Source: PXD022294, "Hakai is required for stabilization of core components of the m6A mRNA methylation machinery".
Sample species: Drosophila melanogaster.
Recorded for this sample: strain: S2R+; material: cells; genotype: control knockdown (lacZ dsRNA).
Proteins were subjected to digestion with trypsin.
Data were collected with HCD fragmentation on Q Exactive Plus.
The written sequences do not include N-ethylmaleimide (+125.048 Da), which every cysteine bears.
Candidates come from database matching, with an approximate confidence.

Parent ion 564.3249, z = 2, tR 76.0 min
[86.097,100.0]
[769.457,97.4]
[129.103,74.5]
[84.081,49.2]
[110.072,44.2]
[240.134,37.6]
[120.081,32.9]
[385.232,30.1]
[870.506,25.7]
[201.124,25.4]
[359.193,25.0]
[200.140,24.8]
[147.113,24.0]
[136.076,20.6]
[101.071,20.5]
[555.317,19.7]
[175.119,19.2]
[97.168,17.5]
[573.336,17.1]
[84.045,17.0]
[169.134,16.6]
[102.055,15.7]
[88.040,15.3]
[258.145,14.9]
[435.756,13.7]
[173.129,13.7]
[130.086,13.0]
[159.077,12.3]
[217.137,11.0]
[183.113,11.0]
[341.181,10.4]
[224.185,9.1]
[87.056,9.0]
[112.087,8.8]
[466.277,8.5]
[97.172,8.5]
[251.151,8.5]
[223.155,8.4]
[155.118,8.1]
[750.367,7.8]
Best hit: GTVTPVGVNGVK (0.90)
Explained intensity: 50%; Bond coverage: 5 of 11; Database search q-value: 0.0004; Protein's organism: Drosophila melanogaster; Neutral mass: 1126.635 Da; Order not shown by the fragments: G1-T2, P5-V6, G7-V11
Fragment ions: {"y8": 769.457, "y1-H2O": 129.103, "Imm-K-NH3": 84.081, "b3-H2O": 240.134, "y8²⁺": 385.232, "y9": 870.506, "b4": 359.193, "y1": 147.113, "b6": 555.317, "y6": 573.336, "b3": 258.145, "y9²⁺": 435.756, "y1-NH3": 130.086, "b2": 159.077, "b4-H2O": 341.181, "Imm-N": 87.056}